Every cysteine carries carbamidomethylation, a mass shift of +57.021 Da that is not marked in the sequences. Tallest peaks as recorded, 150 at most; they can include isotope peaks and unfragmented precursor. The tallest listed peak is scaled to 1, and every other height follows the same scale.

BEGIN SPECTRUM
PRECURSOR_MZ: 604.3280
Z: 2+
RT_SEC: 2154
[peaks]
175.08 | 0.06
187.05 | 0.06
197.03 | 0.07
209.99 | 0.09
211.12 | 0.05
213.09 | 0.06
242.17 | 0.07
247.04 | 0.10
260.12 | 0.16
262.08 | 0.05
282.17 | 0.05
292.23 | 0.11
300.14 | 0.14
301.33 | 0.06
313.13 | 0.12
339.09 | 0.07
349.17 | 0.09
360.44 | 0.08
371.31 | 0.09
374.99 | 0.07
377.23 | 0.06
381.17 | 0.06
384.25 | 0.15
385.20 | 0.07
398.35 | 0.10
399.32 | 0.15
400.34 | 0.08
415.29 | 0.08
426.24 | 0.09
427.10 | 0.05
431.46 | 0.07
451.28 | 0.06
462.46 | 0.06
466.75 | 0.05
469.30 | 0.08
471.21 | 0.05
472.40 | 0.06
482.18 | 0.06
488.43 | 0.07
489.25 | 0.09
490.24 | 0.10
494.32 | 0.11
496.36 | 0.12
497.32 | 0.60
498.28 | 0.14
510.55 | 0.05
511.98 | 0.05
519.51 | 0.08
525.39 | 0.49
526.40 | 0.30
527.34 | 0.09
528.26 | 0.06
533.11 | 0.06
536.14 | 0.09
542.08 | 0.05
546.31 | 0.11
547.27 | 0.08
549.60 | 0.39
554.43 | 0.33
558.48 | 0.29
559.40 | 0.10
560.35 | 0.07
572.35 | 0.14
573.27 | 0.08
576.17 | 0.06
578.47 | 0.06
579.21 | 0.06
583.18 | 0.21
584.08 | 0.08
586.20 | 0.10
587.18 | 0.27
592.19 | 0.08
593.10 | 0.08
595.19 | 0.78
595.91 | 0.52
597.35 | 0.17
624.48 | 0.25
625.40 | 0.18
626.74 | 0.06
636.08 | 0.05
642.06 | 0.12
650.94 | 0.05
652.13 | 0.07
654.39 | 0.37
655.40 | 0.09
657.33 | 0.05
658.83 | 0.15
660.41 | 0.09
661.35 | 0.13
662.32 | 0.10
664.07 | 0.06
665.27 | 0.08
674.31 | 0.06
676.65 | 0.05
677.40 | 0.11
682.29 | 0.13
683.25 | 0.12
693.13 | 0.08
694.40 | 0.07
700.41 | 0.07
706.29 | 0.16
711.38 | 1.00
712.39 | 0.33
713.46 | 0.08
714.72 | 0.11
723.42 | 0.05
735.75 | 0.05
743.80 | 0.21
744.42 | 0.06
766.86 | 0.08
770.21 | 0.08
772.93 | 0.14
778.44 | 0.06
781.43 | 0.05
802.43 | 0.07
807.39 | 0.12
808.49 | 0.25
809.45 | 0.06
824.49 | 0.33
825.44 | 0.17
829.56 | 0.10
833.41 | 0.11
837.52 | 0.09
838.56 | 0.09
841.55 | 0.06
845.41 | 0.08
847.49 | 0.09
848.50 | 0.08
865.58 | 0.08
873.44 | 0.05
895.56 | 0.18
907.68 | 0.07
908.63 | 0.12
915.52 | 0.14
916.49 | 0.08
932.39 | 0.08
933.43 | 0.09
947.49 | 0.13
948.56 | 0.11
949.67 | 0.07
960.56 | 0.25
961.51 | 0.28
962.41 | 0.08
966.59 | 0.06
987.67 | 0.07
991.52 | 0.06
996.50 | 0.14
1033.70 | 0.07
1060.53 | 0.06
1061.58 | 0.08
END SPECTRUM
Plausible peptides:
* VAAAALGGTFSSR - 0.99
Molecular formula: C52H86N16O17
Monoisotopic mass: 1206.6357 Da
Explained intensity: 26%
Bonds covered: 10 of 12
Ions assigned: y7 (711.38) | precursor-18^2+ (595.19) | b6 (497.32) | y6 (654.39) | b7 (554.43) | y8 (824.49) | y9 (895.56) | y8 iso1 (825.44) | y5 (597.35) | b5 (384.25) | b6 iso1 (498.28) | y4 (496.36) | b4 (313.13) | y3 (349.17) | y6 iso1 (655.40) | y11^2+ (519.51) | b3 (242.17) | y10 (966.59) | b10-18 (841.55) | y1 (175.08)

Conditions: The sample comes from Cutibacterium granulosum DSM 20700. Protease: trypsin. Instrument: Orbitrap Fusion Lumos; fragmentation: CID. Fragment tolerance: 0.5 m/z.